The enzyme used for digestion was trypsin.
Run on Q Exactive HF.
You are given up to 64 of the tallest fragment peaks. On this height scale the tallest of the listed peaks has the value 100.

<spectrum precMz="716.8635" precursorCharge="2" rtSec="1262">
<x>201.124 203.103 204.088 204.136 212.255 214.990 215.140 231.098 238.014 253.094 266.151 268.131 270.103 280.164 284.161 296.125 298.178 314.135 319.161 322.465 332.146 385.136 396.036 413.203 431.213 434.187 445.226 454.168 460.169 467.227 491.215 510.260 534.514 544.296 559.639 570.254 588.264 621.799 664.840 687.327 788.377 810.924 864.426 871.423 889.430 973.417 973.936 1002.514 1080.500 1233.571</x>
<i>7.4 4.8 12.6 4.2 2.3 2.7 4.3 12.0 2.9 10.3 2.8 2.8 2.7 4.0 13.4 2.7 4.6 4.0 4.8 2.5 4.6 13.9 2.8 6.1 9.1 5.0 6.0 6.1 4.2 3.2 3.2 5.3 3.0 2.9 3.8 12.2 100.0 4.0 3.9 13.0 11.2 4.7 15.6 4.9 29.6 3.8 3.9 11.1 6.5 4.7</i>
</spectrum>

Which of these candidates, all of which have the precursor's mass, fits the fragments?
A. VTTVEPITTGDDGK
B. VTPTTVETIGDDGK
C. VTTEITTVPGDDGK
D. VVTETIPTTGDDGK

Best fit: C
The b and y ion matches total 5 for A, 7 for B, 12 for C and 4 for D.

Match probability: 99%
Matched peaks: b2 201.124, internal-TT 203.103, y2 204.136, internal-IT 215.140, internal-TE 231.098, internal-TVP-H2O 280.164, b3-H2O 284.161, internal-TVP 298.178, internal-TTE-H2O 314.135, y3 319.161, internal-TTE 332.146, internal-PGDD 385.136, b4-H2O 413.203, b4 431.213, y4 434.187, internal-TTEI 445.226, y5 491.215, b5 544.296, y6-H2O 570.254, y6 588.264, y7 687.327, y8 788.377, y9-H2O 871.423, y9 889.430, y10 1002.514